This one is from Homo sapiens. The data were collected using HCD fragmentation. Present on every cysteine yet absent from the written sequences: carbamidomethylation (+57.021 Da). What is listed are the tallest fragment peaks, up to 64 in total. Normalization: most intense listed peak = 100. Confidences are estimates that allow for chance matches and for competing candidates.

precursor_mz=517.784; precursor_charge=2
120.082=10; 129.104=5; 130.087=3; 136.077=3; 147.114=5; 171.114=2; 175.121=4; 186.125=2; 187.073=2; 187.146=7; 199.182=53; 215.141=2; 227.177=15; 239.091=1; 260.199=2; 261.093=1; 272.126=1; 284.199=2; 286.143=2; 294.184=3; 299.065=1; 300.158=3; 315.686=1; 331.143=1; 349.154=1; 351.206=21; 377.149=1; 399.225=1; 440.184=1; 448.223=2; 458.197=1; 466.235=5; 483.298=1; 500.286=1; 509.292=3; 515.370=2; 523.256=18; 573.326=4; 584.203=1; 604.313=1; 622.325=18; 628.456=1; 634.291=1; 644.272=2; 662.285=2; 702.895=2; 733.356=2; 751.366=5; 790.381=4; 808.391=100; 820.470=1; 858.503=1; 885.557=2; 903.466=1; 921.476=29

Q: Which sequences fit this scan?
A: ILGEVGDGFK - 0.99

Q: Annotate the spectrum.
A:
- immonium F, 120.082
- y1-H2O, 129.104
- y1-NH3, 130.087
- y1, 147.114
- internal LG, 171.114
- internal GE, 187.073
- a2, 199.182
- b2, 227.177
- internal VGD, 272.126
- b3, 284.199
- internal GEV, 286.143
- y2, 294.184
- internal LGE, 300.158
- y3, 351.206
- internal GDGF, 377.149
- internal LGEV, 399.225
- y4-H2O, 448.223
- y4, 466.235
- y5, 523.256
- y6-H2O, 604.313
- y6, 622.325
- y7-H2O, 733.356
- y7, 751.366
- y8-H2O, 790.381
- y8, 808.391
- y9-H2O, 903.466
- y9, 921.476